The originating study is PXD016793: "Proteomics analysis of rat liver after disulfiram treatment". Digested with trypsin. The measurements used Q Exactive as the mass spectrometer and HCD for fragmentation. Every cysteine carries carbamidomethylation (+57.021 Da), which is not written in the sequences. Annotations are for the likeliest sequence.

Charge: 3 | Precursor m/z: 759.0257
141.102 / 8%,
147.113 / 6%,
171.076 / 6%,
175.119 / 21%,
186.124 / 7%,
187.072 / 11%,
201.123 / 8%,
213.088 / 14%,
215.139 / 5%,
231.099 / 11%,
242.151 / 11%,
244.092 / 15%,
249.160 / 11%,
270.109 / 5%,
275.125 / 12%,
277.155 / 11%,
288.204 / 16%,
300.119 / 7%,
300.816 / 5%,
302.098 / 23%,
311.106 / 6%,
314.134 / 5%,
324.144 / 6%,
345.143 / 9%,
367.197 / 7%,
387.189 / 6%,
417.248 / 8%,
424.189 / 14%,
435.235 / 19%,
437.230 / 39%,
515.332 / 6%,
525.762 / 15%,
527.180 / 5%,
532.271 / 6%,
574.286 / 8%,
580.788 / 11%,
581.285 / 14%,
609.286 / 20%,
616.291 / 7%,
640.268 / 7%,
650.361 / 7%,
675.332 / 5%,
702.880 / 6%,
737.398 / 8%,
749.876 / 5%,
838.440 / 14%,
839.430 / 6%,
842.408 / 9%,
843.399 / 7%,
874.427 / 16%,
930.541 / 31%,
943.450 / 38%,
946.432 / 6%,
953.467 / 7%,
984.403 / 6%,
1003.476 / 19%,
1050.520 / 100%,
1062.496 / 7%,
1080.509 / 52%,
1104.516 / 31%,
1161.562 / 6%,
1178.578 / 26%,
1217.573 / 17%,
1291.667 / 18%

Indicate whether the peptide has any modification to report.
The answer is yes: oxidation on M7.

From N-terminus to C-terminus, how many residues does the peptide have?
20 amino acid residues.

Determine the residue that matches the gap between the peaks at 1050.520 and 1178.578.
Gap of 128.058 observed, consistent with residue mass 128.059 for glutamine (Q).

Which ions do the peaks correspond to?
y1 +R at 175.119, y3 +PY at 435.235, y5 +SK at 650.361, y6 +S at 737.398, y7 +T at 838.440, y8 +D at 953.467, y9 +P at 1050.520, y9 2+ at 525.762, y10 +Q at 1178.578, y11 +I at 1291.667, y12 2+ +L at 702.880, b3 +GGE at 244.092, b4 +T at 345.143, b9 at 984.403, y10-NH3 at 1161.562, y10-H2O 2+ at 580.788, y10-NH3 2+ at 581.285, int. PDT at 314.134, int. M[Oxidation]YL at 424.189, int. SEM[Oxidation]Y at 527.180, int. PDTSSK at 616.291

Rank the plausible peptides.
GGETSEM[Oxidation]YLIQPDTSSKPYR (very strong, 99%)

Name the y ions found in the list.
y1, y3, y5, y6, y7, y8, y9, y10, y11 and y12.

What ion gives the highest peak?
Peak m/z 1050.520 -> y9: the last 9 residues (PDTSSKPYR), charge 1+.